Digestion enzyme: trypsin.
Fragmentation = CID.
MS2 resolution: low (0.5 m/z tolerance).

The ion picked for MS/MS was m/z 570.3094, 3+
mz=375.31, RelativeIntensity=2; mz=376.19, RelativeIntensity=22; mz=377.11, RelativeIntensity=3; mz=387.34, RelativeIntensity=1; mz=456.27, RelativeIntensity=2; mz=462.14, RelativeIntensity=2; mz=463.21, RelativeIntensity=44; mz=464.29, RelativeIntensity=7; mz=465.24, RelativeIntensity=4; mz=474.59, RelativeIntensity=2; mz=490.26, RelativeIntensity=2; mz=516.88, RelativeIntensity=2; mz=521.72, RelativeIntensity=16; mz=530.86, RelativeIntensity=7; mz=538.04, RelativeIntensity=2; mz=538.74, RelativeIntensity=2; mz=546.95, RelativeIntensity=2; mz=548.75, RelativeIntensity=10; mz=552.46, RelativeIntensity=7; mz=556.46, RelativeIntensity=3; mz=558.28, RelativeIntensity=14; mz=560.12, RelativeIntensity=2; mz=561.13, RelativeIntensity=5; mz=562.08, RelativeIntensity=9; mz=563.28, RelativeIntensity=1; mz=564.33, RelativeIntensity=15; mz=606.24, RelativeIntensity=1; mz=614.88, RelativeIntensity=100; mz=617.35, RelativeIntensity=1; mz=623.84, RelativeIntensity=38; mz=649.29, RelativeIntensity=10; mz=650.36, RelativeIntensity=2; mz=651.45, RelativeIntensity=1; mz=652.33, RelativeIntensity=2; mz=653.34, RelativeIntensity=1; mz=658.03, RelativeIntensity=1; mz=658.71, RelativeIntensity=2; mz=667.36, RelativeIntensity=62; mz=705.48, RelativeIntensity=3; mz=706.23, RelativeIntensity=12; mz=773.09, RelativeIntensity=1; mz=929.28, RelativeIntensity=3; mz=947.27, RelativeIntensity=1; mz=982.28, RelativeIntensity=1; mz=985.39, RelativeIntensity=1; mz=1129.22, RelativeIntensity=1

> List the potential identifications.
[TMT6plex]-GDQGGESSLSVSK[TMT6plex] 0.99

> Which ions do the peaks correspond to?
376.19 y1 | 377.11 y1 13C | 463.21 y2 | 464.29 y2 13C | 521.72 b9-H2O 2+ | 530.86 b9 2+ | 562.08 y9 2+ or y3 | 564.33 parent-H2O 3+ | 614.88 b11-H2O 2+ | 623.84 b11 2+ | 649.29 y4 | 650.36 y4 13C | 667.36 b12 2+ | 929.28 b8-H2O

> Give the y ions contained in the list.
y1, y2 and y4.

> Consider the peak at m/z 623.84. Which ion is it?
The signal at m/z 623.84 is annotated b11 2+: the first 11 residues (GDQGGESSLSV), charge 2+.

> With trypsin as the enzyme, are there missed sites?
Zero missed sites.